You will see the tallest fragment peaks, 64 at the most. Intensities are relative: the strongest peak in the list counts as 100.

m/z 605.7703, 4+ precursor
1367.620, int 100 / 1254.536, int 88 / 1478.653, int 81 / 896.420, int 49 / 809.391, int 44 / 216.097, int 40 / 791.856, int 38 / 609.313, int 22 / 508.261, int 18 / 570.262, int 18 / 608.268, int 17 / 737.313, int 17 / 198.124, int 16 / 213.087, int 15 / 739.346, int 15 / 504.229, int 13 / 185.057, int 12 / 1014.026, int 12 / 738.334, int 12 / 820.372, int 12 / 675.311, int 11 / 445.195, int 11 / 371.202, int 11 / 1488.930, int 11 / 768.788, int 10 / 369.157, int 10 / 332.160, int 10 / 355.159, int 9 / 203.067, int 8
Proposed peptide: [+57.0215]-GKDSYETSQLDDQSAETHSHK (unlikely, 35%); GK[+57.0215]DSYETSQLDDQSAETHSHK (unlikely, 25%); GKD[+57.0215]SYETSQLDDQSAETHSHK (unlikely, 10%)
Precursor neutral mass: 2419.052 Da
Assigned peaks (top candidate):
371.202 y3 +SHK
508.261 y4 +H
609.313 y5 +T
809.391 y7 +AE
896.420 y8 +S
570.262 y10^2 +DQ
1254.536 y11 +D
1367.620 y12 +L
791.856 y14^2 +SQ
445.195 b4
608.268 b5 +Y
737.313 b6 +E
369.157 b6^2
504.229 y9-NH3^2
675.311 y12-H2O^2
1478.653 y13-NH3
739.346 y13-H2O^2
185.057 int DS-H2O
203.067 int DS
216.097 int SQ

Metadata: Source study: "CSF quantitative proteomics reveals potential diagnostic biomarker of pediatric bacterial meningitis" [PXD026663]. The specimen is from Homo sapiens. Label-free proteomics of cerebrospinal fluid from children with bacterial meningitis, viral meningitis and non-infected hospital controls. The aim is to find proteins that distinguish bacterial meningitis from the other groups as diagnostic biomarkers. Experimental condition: material: cerebrospinal fluid. Enzyme: trypsin. Spectra from Q Exactive. Processing: isotope clusters collapsed and converted to charge 1; other peaks left as measured.